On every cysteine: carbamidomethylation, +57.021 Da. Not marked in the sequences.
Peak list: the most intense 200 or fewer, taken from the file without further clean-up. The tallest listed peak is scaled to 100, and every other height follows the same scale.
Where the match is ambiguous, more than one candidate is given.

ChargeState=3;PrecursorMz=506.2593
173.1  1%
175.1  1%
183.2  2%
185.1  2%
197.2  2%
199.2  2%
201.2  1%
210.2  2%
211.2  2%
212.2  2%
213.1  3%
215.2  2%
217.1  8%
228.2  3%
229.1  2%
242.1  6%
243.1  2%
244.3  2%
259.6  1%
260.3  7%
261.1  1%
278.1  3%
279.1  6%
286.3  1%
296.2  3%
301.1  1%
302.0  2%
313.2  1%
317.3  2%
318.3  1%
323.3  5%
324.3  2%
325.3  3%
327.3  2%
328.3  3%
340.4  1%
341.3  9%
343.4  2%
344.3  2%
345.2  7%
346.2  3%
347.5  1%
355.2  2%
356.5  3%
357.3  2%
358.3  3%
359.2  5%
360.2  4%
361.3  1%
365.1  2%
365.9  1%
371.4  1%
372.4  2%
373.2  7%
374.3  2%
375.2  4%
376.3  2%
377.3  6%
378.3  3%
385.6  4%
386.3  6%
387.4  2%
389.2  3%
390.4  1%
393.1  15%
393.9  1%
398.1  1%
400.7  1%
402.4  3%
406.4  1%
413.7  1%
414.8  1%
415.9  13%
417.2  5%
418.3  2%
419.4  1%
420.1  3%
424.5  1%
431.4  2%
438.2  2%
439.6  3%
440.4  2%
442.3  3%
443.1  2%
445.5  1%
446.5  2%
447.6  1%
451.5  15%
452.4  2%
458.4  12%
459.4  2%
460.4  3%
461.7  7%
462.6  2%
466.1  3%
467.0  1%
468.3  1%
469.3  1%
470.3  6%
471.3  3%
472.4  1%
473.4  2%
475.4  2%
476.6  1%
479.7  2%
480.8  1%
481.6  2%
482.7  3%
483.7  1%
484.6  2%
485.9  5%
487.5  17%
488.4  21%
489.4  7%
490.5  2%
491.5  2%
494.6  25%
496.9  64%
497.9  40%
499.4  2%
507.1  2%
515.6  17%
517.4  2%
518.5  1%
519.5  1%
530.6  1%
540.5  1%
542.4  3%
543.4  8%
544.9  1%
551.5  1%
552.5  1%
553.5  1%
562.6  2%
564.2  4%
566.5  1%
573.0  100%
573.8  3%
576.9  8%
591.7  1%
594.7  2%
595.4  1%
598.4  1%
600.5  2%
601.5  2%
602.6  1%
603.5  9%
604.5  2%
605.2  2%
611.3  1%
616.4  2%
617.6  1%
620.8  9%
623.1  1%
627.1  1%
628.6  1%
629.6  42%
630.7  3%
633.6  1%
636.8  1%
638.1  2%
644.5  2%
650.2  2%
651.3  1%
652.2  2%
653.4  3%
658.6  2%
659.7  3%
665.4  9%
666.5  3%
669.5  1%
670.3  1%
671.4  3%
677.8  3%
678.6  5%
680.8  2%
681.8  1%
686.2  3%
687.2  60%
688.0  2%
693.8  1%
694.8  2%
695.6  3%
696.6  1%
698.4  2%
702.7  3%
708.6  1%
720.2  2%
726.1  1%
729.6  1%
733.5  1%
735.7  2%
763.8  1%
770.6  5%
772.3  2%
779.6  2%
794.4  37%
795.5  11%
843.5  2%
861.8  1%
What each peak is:
ion	m/z
y3	402.4
y7^2	415.9
y8^2	451.5
y9^2	515.6
y10^2	573.0
y11^2	629.6
y12^2	687.2
y13^3	487.5
b3	260.3
b4	373.2
b5	488.4
b10^2	494.6
b4 M+1	374.3
b5 M+1	489.4
Possible identities:
#1 GSDLDQATQAKLNR	99%
Modified residues: none; Chemical formula: C61H105N21O24; Mass error: -5.3 ppm; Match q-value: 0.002; Observed mass: 1515.756 Da

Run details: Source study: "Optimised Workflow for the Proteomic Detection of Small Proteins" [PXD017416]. Source species: Bacillus subtilis subsp. subtilis str. 168. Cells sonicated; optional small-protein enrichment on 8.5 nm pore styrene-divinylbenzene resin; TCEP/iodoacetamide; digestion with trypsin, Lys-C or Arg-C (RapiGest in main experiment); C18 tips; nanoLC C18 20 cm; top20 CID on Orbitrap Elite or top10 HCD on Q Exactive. The sample: strain: 168 trp+; material: cells (intracellular proteins); extract: Arg-C digest; method: LTQ Orbitrap Elite, CID. The sample was digested using trypsin. MS/MS fragmentation: CID. Fragment masses are of low resolution, good to about 0.5 m/z.